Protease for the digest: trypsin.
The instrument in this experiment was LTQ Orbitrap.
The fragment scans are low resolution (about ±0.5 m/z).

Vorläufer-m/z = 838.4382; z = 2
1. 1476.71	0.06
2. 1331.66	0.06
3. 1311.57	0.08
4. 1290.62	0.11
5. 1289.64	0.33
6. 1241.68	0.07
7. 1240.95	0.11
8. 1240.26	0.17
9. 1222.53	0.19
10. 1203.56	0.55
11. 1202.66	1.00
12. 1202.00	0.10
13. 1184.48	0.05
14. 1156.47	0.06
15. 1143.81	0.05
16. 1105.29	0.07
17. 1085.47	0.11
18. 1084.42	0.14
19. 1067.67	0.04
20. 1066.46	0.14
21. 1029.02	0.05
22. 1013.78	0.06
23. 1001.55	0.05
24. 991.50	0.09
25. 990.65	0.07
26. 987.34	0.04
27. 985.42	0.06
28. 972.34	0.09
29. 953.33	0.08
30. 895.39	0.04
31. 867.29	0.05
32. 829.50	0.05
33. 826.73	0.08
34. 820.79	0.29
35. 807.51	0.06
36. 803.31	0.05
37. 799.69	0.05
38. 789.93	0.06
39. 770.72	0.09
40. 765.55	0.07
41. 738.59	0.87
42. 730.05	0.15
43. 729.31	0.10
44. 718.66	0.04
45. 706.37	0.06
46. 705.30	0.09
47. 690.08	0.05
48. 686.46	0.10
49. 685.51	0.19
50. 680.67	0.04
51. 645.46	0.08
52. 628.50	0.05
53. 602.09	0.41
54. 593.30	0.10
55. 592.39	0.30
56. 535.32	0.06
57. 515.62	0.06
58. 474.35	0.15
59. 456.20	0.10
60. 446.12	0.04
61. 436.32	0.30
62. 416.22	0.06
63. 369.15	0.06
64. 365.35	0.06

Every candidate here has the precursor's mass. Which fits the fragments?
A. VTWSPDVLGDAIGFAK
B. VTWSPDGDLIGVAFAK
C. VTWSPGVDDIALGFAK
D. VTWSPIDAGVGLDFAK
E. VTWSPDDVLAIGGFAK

Which one? B, VTWSPDGDLIGVAFAK.

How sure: confident, 99%
Fragment ions: 365.35 y3, 369.15 b3-H2O, 436.32 y4, 446.12 a4, 456.20 b4-H2O, 474.35 b4, 535.32 y5, 592.39 y6, 593.30 y6 13C, 602.09 y12²⁺, 645.46 y13²⁺, 705.30 y7, 706.37 y7 13C, 738.59 y14²⁺, 829.50 precursor-H2O²⁺, 953.33 b9-H2O, 990.65 y10, 1066.46 b10-H2O, 1084.42 b10, 1085.47 b10 13C, 1202.66 y12, 1203.56 y12 13C, 1222.53 b12-H2O, 1289.64 y13, 1290.62 y13 13C, 1311.57 b13